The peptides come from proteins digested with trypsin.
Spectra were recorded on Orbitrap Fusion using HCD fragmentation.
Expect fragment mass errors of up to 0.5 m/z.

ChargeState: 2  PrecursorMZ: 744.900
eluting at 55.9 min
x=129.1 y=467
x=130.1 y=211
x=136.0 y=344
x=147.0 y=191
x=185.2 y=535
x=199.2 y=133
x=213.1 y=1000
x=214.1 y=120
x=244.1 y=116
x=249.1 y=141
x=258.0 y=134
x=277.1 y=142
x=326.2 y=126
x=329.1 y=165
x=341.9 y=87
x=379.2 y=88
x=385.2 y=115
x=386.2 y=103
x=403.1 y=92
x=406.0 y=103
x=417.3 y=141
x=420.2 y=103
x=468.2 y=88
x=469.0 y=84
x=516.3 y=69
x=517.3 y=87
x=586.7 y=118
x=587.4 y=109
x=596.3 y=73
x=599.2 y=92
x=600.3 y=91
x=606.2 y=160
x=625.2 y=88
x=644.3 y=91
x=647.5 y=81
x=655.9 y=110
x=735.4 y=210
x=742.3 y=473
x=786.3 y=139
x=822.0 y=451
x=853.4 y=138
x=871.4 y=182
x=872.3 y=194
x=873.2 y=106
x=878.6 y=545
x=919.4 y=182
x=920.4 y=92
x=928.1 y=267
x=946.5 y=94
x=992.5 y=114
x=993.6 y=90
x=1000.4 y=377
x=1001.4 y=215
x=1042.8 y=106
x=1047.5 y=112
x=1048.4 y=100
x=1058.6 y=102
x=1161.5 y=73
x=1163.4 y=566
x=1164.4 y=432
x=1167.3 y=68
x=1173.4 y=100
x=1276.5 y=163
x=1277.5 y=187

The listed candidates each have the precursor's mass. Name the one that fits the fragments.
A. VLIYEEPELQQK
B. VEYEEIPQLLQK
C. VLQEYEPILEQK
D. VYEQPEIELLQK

A
In terms of matched b and y ions, the counts are 10 for A, 2 for B, 4 for C and 2 for D.

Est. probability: 0.99
Fragment ions:
- y1-H2O or y2-H2O++, 129.1
- imm. Y, 136.0
- y1, 147.0
- a2, 185.2
- b2, 213.1
- y2-NH3, 258.0
- b3, 326.2
- y3-H2O, 385.2
- y3, 403.1
- y4, 516.3
- y6, 742.3
- y7, 871.4
- y8, 1000.4
- y8 isotope, 1001.4
- y9, 1163.4
- y9 isotope, 1164.4
- y10, 1276.5